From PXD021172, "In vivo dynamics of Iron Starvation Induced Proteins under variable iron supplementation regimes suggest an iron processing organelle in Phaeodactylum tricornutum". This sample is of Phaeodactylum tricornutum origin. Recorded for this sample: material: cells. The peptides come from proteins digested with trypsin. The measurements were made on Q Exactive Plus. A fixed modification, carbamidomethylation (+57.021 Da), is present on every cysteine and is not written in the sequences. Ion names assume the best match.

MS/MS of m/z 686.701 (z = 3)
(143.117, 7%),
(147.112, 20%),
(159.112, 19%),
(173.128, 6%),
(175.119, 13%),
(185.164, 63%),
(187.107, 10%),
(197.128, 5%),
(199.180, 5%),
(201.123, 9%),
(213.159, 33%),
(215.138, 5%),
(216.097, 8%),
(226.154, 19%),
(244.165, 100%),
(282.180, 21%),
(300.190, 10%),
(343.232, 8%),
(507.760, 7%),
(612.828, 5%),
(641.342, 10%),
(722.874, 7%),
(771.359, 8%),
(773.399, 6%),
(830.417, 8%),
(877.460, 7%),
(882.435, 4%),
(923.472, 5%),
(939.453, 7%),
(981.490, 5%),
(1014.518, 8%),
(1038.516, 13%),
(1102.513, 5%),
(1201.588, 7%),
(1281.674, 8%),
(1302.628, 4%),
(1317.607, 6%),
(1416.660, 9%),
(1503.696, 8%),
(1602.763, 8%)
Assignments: 147.112 y1 | 244.165 y2 | 343.232 y3 | 877.460 y8 | 1014.518 y9 | 507.760 y9²⁺ | 612.828 y11²⁺ | 1281.674 y12 | 641.342 y12²⁺ | 722.874 y13²⁺ | 773.399 y14²⁺ | 830.417 y15²⁺ | 923.472 y17²⁺ | 213.159 b2 | 300.190 b3 | 226.154 y2-H2O | 282.180 b3-H2O | 185.164 a2 | 159.112 int. SV-CO | 173.128 int. LS-CO | 187.107 int. SV | 197.128 int. VP | 201.123 int. LS | 216.097 int. NT
Likeliest peptide: VLSVNTYGPIHGCVAFVPK
Conf.: 99%
Mods: only the fixed ones; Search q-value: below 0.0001; Protein: Uncharacterized protein (PHATRDRAFT_34853, B7FWV9); Protein's organism: Phaeodactylum tricornutum; Precursor neutral mass: 2057.081 Da; Order not fixed by the main ion series: V1-L2, P9-I10, G12-F16